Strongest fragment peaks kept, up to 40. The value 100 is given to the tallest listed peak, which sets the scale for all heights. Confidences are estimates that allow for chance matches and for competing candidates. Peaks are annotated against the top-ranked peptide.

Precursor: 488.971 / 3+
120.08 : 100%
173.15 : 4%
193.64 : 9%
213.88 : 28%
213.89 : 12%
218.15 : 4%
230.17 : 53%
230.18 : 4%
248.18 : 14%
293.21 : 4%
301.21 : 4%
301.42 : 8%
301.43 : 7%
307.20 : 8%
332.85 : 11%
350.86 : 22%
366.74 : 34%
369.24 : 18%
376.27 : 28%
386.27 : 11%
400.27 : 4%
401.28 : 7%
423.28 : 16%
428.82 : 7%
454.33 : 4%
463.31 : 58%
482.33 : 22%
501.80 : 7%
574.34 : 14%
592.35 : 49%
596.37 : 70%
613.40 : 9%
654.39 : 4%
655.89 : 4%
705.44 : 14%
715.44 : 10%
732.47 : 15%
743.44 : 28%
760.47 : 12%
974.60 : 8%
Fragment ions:
- Imm-F, 120.08
- b1^2, 193.64
- cleaved tag, 230.17
- b3^2, 307.20
- y1, 376.27
- b1, 386.27
- y2, 463.31
- b2-NH3, 482.33
- b6^2, 501.80
- y3-H2O, 574.34
- y3, 592.35
- b3-NH3, 596.37
- b3, 613.40
- y4, 705.44
- a4, 732.47
- b4-NH3, 743.44
- b4, 760.47
Matches:
  [TMT6plex]-RLNFLESK[TMT6plex] (0.99)
Theoretical neutral mass: 1463.8866 Da | Explained intensity: 68% | Cleavages seen: 6 of 7 | Protein match: AMP deaminase 3 (Ampd3, O08739) | Organism: Mus musculus | Order not fixed by the main ion series: L2-N3

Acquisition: The sample originates from Mus musculus. Recorded for this sample: run type: fraction series; material: hippocampus; time: 12 months of age; extract: RIPA-insoluble fraction (8 M urea, 2% SDS); tmt mix: wild type and N40K transgenic; fraction: 29. Digestion was done with trypsin. The instrument in this experiment was Q Exactive HF; ions were fragmented by HCD.